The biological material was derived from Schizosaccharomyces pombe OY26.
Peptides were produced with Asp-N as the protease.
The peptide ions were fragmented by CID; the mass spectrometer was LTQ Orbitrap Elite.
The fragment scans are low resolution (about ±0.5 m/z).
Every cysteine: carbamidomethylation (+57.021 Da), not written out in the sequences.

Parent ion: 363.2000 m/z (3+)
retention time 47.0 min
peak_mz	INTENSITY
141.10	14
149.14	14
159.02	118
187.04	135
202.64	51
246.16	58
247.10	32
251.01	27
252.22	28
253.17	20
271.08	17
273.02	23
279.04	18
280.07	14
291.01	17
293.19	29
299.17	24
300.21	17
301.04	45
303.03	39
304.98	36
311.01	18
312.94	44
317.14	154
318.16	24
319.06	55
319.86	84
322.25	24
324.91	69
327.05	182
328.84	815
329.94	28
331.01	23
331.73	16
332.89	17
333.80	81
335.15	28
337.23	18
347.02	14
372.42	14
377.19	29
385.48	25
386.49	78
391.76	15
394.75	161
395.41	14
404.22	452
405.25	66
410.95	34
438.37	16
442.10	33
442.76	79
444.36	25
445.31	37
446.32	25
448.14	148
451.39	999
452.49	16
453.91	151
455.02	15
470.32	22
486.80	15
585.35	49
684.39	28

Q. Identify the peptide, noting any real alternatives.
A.
1. DALREVSAAR (0.99)

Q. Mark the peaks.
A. y2 246.16; y4 404.22; y5^2+ 252.22; y7^2+ 394.75; y8^2+ 451.39; b2 187.04; b5 585.35; b5^2+ 293.19; b6 684.39; y3-18 299.17; b6-18^2+ 333.80; b9-18^2+ 448.14; a2 or y3^2+ 159.02; y3 or y6^2+ 317.14; y4 M+1 405.25

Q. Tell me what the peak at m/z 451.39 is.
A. You are looking at y8^2+ at m/z 451.39, which corresponds to the last 8 residues (LREVSAAR), charge 2+.

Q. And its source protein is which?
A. V-type proton ATPase subunit B (vma2, P31411), residues 283 to 292.

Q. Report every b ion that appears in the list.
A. b2, b5 and b6.